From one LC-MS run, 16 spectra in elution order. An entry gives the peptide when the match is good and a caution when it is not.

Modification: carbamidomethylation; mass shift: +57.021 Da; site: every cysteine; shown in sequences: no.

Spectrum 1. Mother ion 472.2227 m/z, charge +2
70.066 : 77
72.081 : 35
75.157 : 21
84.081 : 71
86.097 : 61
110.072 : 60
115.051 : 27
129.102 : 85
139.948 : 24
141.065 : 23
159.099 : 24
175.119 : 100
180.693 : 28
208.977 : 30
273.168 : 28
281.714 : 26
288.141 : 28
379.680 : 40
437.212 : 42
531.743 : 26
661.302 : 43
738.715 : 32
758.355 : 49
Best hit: GGAPSHFDR, 90%
Mods: none; From protein: ATP-dependent 6-phosphofructokinase (pfkA, E6MFV4)
Fragment matches: 70.066 -> imm P; 110.072 -> imm H; 115.051 -> b2+; 175.119 -> y1+; 379.680 -> y6++; 437.212 -> y3+; 661.302 -> y5+; 758.355 -> y6+

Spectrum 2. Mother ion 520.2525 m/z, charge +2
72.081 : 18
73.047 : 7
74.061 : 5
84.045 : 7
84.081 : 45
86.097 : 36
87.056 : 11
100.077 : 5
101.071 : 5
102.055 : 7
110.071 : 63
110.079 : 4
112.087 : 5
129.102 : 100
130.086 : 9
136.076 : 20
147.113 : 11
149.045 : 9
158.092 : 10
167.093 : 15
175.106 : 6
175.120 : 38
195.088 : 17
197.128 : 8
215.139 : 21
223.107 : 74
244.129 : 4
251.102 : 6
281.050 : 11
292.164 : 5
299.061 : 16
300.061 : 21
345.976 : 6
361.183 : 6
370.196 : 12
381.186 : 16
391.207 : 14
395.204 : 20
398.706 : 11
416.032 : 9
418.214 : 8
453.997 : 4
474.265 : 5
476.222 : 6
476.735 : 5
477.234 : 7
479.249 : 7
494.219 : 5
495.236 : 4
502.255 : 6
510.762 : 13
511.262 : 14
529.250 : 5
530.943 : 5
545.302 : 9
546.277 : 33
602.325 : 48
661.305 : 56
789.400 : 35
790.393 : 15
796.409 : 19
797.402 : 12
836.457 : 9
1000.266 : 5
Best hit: SYKDQGWR, 95%
Mods: none; From protein: Ricin-type beta-trefoil lectin domain protein (HMP0721_0571, E6MEY8)
Fragment matches: 84.045 -> imm Q-NH3; 84.081 -> imm K-NH3; 101.071 -> imm Q; 112.087 -> imm R-NH3; 136.076 -> imm Y; 158.092 -> y1-NH3+; 175.120 -> y1+; 223.107 -> a2+; 251.102 -> b2+; 361.183 -> b3-H2O+; 395.204 -> y6++; 418.214 -> y3+; 476.735 -> y7++; 494.219 -> b4+; 529.250 -> y4-NH3+; 546.277 -> y4+; 661.305 -> y5+; 789.400 -> y6+

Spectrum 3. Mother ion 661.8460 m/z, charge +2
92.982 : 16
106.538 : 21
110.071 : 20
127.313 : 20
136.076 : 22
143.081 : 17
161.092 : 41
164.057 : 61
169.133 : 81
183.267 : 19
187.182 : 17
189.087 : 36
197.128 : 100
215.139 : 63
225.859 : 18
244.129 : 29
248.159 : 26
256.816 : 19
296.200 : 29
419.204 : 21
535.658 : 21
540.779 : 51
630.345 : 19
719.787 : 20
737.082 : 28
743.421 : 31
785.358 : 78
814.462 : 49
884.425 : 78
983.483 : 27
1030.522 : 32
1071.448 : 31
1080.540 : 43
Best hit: EIPVVSNNSAHR, 85%
Mods: none; From protein: Aspartate-semialdehyde dehydrogenase (asd, E6MK27)
Fragment matches: 110.071 -> imm H; 215.139 -> a2+; 540.779 -> y10++; 785.358 -> y7+; 884.425 -> y8+; 983.483 -> y9+; 1080.540 -> y10+

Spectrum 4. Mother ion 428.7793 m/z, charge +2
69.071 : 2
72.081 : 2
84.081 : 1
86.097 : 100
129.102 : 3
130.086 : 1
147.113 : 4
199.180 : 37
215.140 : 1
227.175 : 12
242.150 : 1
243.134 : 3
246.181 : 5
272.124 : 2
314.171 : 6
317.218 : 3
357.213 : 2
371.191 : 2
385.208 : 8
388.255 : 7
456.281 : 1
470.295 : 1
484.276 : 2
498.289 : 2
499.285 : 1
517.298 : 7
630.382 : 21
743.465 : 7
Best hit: LLLEAK[Acetyl]K, 99%
Mods: acetylation on K6; From protein: 3-deoxy-7-phosphoheptulonate synthase (aroF, B0MFR6)
Fragment matches: 84.081 -> imm K-NH3; 86.097 -> imm L/I; 129.102 -> y1-H2O+; 130.086 -> y1-NH3+; 147.113 -> y1+; 199.180 -> a2+; 215.140 -> int(LE-CO); 227.175 -> b2+; 242.150 -> int(AK[Acetyl]); 243.134 -> int(LE); 314.171 -> int(LEA); 317.218 -> y2+; 371.191 -> int(EAK[Acetyl]); 388.255 -> y3+; 484.276 -> int(LEAK[Acetyl]); 499.285 -> y4-H2O+; 517.298 -> y4+; 630.382 -> y5+; 743.465 -> y6+

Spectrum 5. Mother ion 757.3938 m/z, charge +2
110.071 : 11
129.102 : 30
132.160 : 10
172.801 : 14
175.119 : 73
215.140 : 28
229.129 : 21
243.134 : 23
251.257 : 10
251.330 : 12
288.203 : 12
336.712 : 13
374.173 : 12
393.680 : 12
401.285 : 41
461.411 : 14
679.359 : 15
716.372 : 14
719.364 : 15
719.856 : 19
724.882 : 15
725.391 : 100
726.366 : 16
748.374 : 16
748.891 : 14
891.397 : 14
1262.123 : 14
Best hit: unidentified

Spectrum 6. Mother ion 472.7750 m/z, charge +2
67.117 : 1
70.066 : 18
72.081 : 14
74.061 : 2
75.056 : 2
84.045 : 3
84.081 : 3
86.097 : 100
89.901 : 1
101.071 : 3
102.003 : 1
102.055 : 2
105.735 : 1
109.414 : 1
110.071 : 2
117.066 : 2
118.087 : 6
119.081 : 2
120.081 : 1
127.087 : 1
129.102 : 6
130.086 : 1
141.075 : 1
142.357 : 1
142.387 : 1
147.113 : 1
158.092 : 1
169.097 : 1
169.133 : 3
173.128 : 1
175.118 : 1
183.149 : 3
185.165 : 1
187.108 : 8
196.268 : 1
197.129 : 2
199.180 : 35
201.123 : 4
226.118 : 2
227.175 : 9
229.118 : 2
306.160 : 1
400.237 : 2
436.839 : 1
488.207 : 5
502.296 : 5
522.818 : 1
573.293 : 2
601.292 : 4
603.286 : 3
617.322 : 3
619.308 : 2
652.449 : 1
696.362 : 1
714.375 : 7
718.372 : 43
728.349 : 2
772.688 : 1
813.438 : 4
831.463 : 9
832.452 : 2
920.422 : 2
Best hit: LLTDRDIV, 95%
Mods: none; From protein: Phosphoribosylaminoimidazole-succinocarboxamide synthase (purC, E6MEE7)
Fragment matches: 72.081 -> imm V; 74.061 -> imm T; 86.097 -> imm L/I; 118.087 -> y1+; 199.180 -> a2+; 201.123 -> int(DI-CO); 227.175 -> b2+; 229.118 -> int(DI); 488.207 -> int(TDRD); 502.296 -> y4+; 617.322 -> y5+; 696.362 -> b6-H2O+; 714.375 -> b6+; 718.372 -> y6+; 813.438 -> y7-H2O+; 831.463 -> y7+

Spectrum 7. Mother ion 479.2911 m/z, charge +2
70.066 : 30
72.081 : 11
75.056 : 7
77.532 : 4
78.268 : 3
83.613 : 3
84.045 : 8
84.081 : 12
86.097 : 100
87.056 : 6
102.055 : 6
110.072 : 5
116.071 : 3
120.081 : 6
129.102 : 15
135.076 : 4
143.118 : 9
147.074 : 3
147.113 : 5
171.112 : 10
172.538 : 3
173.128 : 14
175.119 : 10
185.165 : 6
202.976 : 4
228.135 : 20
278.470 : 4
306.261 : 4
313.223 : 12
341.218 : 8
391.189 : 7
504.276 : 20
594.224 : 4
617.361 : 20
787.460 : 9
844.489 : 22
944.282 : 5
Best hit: K[Acetyl]GIIIDTR, 95%
Mods: acetylation on K1; From protein: CoA-transferase family III protein (HMP0721_2032, E6MJ47)
Fragment matches: 86.097 -> imm L/I; 143.118 -> a1+; 171.112 -> int(GI); 175.119 -> y1+; 228.135 -> b2+; 313.223 -> a3+; 341.218 -> b3+; 391.189 -> y3+; 504.276 -> y4+; 617.361 -> y5+; 787.460 -> y7+

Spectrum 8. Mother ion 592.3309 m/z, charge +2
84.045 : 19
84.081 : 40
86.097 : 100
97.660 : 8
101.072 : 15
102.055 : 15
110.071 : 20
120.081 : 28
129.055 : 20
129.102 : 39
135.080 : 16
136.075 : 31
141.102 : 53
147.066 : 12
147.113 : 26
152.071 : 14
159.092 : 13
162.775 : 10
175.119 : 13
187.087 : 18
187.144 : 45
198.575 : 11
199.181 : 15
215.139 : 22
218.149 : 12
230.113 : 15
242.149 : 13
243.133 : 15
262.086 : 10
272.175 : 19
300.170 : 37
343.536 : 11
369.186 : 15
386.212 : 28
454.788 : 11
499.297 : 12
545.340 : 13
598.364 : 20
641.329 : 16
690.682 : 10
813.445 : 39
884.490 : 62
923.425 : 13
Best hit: LWASQVIPNR, 90%
Mods: none; From protein: DNA-directed RNA polymerase subunit beta (rpoB, E6MHM9)
Fragment matches: 84.045 -> imm Q-NH3; 86.097 -> imm L/I; 101.072 -> imm Q; 159.092 -> imm W; 175.119 -> y1+; 272.175 -> a2+; 300.170 -> b2+; 369.186 -> y3-NH3+; 386.212 -> y3+; 499.297 -> y4+; 598.364 -> y5+; 813.445 -> y7+; 884.490 -> y8+

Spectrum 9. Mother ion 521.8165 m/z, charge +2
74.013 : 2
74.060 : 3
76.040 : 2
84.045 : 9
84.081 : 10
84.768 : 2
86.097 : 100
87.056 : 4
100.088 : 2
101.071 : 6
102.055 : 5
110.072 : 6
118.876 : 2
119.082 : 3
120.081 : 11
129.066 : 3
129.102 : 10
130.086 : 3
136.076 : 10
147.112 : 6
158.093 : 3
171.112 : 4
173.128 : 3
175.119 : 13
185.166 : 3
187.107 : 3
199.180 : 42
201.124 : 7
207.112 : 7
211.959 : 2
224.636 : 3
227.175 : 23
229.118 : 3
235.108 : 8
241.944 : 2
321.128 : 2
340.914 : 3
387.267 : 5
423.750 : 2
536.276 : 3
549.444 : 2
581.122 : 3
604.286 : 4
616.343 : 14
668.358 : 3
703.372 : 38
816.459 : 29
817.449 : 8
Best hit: LLISGGDVLR, 80%
Fragment matches: 86.097 -> imm L/I; 158.093 -> y1-NH3+; 173.128 -> int(IS-CO); 175.119 -> y1+; 199.180 -> a2+; 201.124 -> int(IS); 227.175 -> b2+; 387.267 -> y3+; 616.343 -> y6+; 703.372 -> y7+; 816.459 -> y8+

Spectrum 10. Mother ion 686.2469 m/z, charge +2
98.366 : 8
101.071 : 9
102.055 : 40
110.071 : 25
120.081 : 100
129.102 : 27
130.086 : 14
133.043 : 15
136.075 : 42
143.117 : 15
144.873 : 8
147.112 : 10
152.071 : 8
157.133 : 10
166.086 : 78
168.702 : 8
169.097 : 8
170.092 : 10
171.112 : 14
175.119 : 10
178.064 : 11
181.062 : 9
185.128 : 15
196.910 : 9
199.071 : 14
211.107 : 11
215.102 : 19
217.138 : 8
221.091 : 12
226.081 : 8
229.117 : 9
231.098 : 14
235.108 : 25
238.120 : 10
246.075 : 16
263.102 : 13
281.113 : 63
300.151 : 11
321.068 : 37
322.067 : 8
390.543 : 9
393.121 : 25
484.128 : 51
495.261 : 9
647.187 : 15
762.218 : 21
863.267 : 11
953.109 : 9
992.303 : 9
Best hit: CCYYDTEVDF, 98%
Mods: only the fixed ones; From protein: Alcohol dehydrogenase, iron-dependent (HMP0721_2053, E6MJ68)
Fragment matches: 102.055 -> imm E; 120.081 -> imm F; 133.043 -> a1+; 136.075 -> imm Y; 166.086 -> y1+; 211.107 -> int(EV-H2O); 215.102 -> int(VD); 229.117 -> int(EV); 231.098 -> int(TE); 263.102 -> y2-H2O+; 281.113 -> y2+; 321.068 -> b2+; 484.128 -> b3+; 647.187 -> b4+; 762.218 -> b5+; 863.267 -> b6+; 992.303 -> b7+

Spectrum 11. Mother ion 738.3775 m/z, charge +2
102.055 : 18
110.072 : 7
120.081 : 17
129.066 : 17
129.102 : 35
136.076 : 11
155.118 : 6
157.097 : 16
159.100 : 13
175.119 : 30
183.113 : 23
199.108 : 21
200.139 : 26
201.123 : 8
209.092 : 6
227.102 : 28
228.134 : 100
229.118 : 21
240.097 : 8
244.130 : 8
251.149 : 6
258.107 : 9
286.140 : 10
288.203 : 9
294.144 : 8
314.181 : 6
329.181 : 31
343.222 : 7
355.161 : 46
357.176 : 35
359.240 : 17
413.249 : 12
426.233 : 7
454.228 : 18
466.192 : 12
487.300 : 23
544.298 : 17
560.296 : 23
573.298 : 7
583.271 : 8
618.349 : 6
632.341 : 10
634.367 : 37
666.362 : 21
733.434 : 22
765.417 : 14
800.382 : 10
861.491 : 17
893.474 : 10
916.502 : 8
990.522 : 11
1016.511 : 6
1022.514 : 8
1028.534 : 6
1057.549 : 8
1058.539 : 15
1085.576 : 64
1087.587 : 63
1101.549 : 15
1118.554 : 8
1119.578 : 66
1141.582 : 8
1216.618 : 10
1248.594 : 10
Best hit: no peptide assigned

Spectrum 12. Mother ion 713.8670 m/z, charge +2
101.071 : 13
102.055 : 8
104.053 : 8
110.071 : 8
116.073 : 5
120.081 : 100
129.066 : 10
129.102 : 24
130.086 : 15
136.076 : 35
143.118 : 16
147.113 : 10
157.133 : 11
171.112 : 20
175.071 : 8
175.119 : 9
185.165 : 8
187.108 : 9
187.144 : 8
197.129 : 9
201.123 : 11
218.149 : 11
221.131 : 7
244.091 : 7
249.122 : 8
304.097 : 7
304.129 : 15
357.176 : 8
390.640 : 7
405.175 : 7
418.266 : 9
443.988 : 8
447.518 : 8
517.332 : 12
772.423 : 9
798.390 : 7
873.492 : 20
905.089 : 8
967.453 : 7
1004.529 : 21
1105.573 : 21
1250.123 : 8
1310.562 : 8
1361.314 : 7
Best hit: SSFTMNEIVSLAK, 99%
Mods: none; From protein: Glycine--tRNA ligase (glyS, E6ME42)
Fragment matches: 102.055 -> imm E; 104.053 -> imm M; 120.081 -> imm F; 129.102 -> y1-H2O+; 130.086 -> y1-NH3+; 147.113 -> y1+; 175.071 -> b2+; 187.108 -> int(VS); 201.123 -> y2-NH3+; 218.149 -> y2+; 244.091 -> int(NE); 249.122 -> int(FT); 304.129 -> b3-H2O+; 357.176 -> int(NEI); 405.175 -> b4-H2O+; 418.266 -> y4+; 517.332 -> y5+; 873.492 -> y8+; 1004.529 -> y9+; 1105.573 -> y10+

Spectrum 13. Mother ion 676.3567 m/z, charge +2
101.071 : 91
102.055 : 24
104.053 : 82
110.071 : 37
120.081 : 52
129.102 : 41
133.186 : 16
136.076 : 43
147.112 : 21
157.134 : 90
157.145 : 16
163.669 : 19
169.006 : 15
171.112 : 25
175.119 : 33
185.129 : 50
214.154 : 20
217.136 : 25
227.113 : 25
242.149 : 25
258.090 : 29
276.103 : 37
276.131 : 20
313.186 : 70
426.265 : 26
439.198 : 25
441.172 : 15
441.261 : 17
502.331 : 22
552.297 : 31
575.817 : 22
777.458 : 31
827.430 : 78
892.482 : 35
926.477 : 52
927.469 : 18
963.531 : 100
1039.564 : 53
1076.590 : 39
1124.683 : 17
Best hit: GSMLADFQILTR, 95%
Mods: none; From protein: Uncharacterized protein (HMP0721_0506, E6MET4)
Fragment matches: 101.071 -> imm Q; 104.053 -> imm M; 120.081 -> imm F; 175.119 -> y1+; 258.090 -> b3-H2O+; 276.103 -> b3+; 502.331 -> y4+; 777.458 -> y6+; 892.482 -> y7+; 963.531 -> y8+; 1076.590 -> y9+

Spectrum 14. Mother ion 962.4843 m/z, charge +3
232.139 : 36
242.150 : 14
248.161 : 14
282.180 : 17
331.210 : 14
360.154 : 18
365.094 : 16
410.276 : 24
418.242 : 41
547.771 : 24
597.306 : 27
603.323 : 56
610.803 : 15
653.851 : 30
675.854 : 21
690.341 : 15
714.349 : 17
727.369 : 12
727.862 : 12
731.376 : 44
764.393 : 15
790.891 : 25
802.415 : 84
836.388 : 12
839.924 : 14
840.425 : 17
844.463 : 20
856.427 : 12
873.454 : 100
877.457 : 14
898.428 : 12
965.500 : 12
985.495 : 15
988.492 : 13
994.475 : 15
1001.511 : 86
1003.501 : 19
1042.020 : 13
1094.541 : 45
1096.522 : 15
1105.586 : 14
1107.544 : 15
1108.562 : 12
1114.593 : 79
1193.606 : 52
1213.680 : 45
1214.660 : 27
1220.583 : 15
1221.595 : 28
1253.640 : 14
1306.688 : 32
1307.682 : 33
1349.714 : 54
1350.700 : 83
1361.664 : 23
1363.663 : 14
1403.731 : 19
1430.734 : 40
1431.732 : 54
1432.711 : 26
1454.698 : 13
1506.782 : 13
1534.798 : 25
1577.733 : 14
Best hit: AGIK[Acetyl]PEDVDEVLM[Oxidation]GCVLQAAQGQSVGR, 90%
Mods: acetylation on K4 and oxidation on M13; From protein: Acetyl-CoA acetyltransferase (HMP0721_1667, E6MHW2)
Fragment matches: 232.139 -> y2+; 242.150 -> b3+; 331.210 -> y3+; 365.094 -> int(M[Oxidation]GC); 418.242 -> y4+; 603.323 -> y6+; 714.349 -> y7-NH3+; 731.376 -> y7+; 802.415 -> y8+; 856.427 -> y9-NH3+; 873.454 -> y9+; 1001.511 -> y10+; 1096.522 -> b10+; 1114.593 -> y11+; 1213.680 -> y12+; 1430.734 -> y14+; 1431.732 -> y14+ isotope; 1577.733 -> y15+

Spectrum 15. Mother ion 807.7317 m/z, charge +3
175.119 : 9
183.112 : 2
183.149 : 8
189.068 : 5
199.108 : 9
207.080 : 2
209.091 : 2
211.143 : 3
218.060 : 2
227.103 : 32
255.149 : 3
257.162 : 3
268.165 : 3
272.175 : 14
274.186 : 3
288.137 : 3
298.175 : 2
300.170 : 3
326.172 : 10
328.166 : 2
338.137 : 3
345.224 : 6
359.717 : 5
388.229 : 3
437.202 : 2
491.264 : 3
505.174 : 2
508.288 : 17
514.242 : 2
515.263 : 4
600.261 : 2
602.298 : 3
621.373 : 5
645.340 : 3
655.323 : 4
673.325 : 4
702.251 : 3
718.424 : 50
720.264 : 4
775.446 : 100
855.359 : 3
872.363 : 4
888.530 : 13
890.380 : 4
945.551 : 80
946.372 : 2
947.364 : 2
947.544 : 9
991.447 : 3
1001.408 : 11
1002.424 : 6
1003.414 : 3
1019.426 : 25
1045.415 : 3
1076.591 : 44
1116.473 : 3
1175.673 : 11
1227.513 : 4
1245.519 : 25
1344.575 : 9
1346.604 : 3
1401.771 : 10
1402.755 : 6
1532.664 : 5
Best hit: no reliable match

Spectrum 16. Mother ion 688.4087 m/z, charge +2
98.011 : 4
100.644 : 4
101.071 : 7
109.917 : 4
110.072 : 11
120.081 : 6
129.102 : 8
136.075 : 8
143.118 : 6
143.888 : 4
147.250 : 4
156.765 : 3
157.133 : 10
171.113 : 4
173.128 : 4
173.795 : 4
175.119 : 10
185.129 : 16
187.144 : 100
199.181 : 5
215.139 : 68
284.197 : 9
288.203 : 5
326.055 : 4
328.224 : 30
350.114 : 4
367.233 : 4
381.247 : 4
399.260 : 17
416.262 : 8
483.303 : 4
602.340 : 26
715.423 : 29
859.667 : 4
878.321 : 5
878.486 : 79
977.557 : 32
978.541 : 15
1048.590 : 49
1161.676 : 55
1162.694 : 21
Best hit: unassigned

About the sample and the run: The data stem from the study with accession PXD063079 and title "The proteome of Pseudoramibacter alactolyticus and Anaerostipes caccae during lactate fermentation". The study's record names Anaerostipes caccae and Pseudoramibacter alactolyticus. Sample conditions: material: cells; time: mid-exponential phase. For digestion, trypsin was used. Instrument used: Q Exactive. Fragmentation used: HCD.